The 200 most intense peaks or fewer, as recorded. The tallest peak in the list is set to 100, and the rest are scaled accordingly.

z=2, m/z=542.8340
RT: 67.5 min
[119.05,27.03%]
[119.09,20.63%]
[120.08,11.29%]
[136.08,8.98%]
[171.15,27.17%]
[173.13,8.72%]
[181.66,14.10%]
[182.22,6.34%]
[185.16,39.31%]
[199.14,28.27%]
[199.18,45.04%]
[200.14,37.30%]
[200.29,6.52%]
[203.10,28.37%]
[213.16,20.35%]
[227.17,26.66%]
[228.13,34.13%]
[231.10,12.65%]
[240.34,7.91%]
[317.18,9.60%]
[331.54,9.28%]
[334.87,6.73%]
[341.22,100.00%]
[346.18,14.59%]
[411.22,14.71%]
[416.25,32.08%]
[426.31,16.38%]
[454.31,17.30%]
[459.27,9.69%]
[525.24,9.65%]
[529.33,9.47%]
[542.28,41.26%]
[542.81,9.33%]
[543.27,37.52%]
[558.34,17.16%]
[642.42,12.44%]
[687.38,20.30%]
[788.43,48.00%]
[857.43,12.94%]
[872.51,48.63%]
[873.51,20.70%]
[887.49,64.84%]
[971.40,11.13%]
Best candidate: IVTEILPATK
Assignment confidence: moderate
Neutral mass: 1083.653 Da
Interpreted peaks:
mz,ion
416.25,y4
529.33,y5
642.42,y6
872.51,y8
213.16,b2
185.16,a2
873.51,y8 isotope
Probable second peptide in the scan: VVVTEVLGGGR (2+, m/z 543.32): b2 199.14, y4 346.18, y6 558.34, y7 687.38, y8 788.43, y9 887.49

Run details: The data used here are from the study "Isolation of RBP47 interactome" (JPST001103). The sample comes from Arabidopsis thaliana. Recorded for this sample: material: leaf; extract: anti-GFP immunoprecipitate, on-bead tryptic digest. The proteins were cleaved with trypsin. Spectra from LTQ Orbitrap.